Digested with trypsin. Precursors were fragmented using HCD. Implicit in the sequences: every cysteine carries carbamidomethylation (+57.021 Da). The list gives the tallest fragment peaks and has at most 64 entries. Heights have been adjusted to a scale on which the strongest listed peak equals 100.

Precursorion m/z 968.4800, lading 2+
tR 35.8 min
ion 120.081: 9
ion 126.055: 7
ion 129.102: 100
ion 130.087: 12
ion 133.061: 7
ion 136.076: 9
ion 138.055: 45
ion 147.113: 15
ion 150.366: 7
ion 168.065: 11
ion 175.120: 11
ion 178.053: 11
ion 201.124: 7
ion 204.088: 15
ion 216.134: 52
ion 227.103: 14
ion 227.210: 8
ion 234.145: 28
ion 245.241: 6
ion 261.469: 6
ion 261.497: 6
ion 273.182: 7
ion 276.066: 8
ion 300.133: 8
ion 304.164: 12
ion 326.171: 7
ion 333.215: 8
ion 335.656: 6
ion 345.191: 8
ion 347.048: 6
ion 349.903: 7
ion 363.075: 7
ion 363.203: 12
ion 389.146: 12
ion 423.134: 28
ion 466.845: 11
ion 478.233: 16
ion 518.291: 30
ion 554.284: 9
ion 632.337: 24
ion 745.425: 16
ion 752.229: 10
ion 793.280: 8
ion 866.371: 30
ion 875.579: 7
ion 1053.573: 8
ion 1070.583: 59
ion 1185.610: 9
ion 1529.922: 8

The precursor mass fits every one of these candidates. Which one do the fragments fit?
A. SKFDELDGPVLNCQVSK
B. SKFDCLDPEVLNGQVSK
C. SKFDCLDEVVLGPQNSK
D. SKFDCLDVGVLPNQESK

Choice B, SKFDCLDPEVLNGQVSK.

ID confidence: firm
Peak assignments:
m/z 147.113: y1
m/z 234.145: y2
m/z 333.215: y3
m/z 518.291: y5
m/z 632.337: y6
m/z 745.425: y7
m/z 1070.583: y10
m/z 1185.610: y11
m/z 216.134: b2
m/z 363.203: b3
m/z 478.233: b4
m/z 866.371: b7
m/z 129.102: y1-18
m/z 130.087: y1-17
m/z 345.191: b3-18
m/z 227.103: int PE
m/z 276.066: int DC
m/z 300.133: int NGQ
m/z 326.171: int LDP
m/z 389.146: int DCL
m/z 423.134: int FDC
m/z 120.081: imm F